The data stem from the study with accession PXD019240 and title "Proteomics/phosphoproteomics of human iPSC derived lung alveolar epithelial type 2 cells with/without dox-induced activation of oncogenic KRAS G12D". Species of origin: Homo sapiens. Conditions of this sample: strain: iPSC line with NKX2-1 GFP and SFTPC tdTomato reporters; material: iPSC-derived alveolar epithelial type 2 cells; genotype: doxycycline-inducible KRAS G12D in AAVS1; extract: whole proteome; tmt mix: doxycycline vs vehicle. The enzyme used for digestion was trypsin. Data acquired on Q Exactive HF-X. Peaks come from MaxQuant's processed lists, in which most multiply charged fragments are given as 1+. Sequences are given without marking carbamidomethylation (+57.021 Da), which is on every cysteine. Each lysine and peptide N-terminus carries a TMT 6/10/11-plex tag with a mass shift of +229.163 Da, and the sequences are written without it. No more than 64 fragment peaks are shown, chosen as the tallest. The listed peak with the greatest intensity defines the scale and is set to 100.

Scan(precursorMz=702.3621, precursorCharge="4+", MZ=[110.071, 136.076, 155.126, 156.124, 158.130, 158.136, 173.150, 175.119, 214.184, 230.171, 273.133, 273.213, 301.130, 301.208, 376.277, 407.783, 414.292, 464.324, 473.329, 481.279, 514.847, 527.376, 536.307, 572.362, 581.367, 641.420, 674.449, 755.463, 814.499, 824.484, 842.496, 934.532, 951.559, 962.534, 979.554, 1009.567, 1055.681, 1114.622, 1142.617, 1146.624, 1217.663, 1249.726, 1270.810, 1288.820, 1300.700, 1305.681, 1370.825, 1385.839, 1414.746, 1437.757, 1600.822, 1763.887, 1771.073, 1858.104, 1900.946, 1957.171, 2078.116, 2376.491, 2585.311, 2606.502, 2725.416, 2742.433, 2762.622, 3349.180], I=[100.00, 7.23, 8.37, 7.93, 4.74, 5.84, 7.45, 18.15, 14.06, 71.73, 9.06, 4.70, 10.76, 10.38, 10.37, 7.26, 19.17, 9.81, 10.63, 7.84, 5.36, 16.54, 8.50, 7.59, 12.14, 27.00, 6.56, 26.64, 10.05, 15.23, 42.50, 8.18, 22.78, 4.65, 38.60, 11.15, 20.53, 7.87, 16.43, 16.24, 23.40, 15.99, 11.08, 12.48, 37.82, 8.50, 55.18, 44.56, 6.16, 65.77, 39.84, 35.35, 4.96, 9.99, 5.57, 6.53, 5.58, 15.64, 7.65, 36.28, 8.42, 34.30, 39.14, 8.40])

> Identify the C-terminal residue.
Residue: arginine (R).

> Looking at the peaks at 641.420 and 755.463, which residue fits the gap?
Taking the difference yields 114.043, in agreement with asparagine (N), residue mass 114.043.

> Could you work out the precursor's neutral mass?
Subtract 1.00728 from the m/z and multiply the result by 4: 2805.419 Da.

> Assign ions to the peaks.
y1 +R 175.119; y7 1009.567; y8 +H 1146.624; y9 +A 1217.663; b1 +A 301.208; b2 +L 414.292; b3 +L 527.376; b4 +N 641.420; b5 +N 755.463; b6 +S 842.496; b7 +H 979.554; b8 +Y 1142.617; b9 +Y 1305.681; y6-H2O 934.532; y10-CH4SO 1300.700; y11-CH4SO 1437.757; y12-CH4SO 1600.822; y13-CH4SO 1763.887; y14-CH4SO 1900.946; b6-H2O 824.484; b7-NH3 962.534; b7-H2O++ 481.279; a1 273.213; a6 814.499; a7 951.559; a8 1114.622; imm(H) 110.071; imm(Y) 136.076; tag ion 230.171

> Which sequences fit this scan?
ALLNNSHYYHM(+15.99)AHGKDFASR (0.99)